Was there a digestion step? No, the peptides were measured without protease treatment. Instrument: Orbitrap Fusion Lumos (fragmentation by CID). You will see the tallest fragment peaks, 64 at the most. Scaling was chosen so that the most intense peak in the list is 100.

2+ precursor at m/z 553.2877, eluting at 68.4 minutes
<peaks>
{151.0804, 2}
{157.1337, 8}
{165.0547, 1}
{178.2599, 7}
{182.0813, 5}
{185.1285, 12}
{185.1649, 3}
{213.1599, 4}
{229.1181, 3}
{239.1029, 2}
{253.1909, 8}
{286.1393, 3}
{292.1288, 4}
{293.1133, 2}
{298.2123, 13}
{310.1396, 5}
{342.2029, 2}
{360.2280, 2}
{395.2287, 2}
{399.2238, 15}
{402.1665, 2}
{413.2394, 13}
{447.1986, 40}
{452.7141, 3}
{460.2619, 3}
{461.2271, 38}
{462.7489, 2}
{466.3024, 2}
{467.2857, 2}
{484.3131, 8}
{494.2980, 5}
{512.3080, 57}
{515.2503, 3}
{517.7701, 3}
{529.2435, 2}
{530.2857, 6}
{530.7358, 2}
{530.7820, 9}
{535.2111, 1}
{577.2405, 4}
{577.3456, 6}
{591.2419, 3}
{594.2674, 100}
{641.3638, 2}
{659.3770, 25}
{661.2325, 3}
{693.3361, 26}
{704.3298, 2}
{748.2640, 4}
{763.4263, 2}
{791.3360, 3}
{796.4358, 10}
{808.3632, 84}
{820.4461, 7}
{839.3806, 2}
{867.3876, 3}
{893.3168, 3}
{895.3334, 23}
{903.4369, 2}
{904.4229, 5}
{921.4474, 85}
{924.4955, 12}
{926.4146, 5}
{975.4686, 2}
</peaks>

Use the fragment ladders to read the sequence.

Neutral mass 1104.561 Da (precursor m/z 553.2877, 2+).

Reading the y ions from the C-terminus, with water plus a proton (19.018) as the start:
y1 182.0813: +163.0635 = Y
y2 310.1396: +128.0583 = Q
y3 447.1986: +137.0590 = H
y4 594.2674: +147.0688 = F
y5 693.3361: +99.0687 = V
y6 808.3632: +115.0271 = D
y7 921.4474: +113.0842 = L/I
Intact peptide (MH+) less the final y ion: 184.12 = maybe A + L/I; order not shown

Starting from a proton (1.007), the b series reads from the N-terminus:
b2 185.1285: +184.1212 = maybe A + L/I; order not shown
b3 298.2123: +113.0838 = L/I
b4 413.2394: +115.0271 = D
b5 512.3080: +99.0686 = V
b6 659.3770: +147.0690 = F
b7 796.4358: +137.0588 = H
b8 924.4955: +128.0597 = Q
Gap between the last b ion and the whole peptide (MH+, less water): 163.06 = Y

Together the steps give [184.1212]LDVFHQY, with each open stretch written as its mass. I and L are not distinguished.

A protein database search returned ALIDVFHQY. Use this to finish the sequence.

184.1212 Da is AL, whose residues add up to 184.121.
Whole peptide: calculated 1104.560 Da, measured 1104.561.

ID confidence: 99%
Annotation: y4 at 594.2674, y7 at 921.4474, y6 at 808.3632, b5 at 512.3080, y3 at 447.1986, y7++ at 461.2271, y5 at 693.3361, b6 at 659.3770, b3 at 298.2123, b4 at 413.2394, b8 at 924.4955, b2 at 185.1285, b7 at 796.4358, a5 at 484.3131, a2 at 157.1337, y1 at 182.0813, y2 at 310.1396, y7-NH3 at 904.4229, b5-H2O at 494.2980, y4-NH3 at 577.2405, y2-H2O at 292.1288, y6-NH3 at 791.3360, y7-NH3++ at 452.7141, int(ID) at 229.1181, y8++ at 517.7701, y2-NH3 at 293.1133, b8++ at 462.7489, b4-H2O at 395.2287, b6-H2O at 641.3638, int(LID) at 342.2029, y7-H2O at 903.4369